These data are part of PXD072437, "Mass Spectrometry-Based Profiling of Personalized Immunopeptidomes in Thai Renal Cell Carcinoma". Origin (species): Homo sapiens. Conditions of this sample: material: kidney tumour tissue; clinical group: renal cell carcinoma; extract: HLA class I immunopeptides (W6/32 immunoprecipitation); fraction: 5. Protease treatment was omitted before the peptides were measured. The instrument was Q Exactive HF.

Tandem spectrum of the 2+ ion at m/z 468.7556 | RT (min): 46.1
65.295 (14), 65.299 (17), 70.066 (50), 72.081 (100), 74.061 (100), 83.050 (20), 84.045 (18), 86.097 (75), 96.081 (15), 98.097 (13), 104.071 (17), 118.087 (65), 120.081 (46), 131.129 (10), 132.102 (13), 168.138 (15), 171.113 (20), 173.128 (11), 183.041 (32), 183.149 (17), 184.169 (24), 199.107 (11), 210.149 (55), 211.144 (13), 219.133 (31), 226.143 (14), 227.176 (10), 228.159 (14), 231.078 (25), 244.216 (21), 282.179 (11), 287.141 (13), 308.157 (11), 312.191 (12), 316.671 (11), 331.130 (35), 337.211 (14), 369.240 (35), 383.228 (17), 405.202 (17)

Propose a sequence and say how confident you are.
TPLASFTTV
Estimated confidence: probable, 95%

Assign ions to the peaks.
70.066 → P immonium
72.081 → V immonium
74.061 → a1
86.097 → L/I immonium
118.087 → y1
120.081 → F immonium
171.113 → a2
183.149 → internal PL-CO
199.107 → b2
211.144 → internal PL
219.133 → y2
282.179 → internal PLA
312.191 → b3
383.228 → b4

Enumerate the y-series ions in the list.
y1 and y2.

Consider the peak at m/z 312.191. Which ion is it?
That peak, m/z 312.191, is b3: the first 3 residues (TPL), charge 1+.

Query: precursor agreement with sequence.
Expected m/z 468.7555; deviation +0.3 ppm.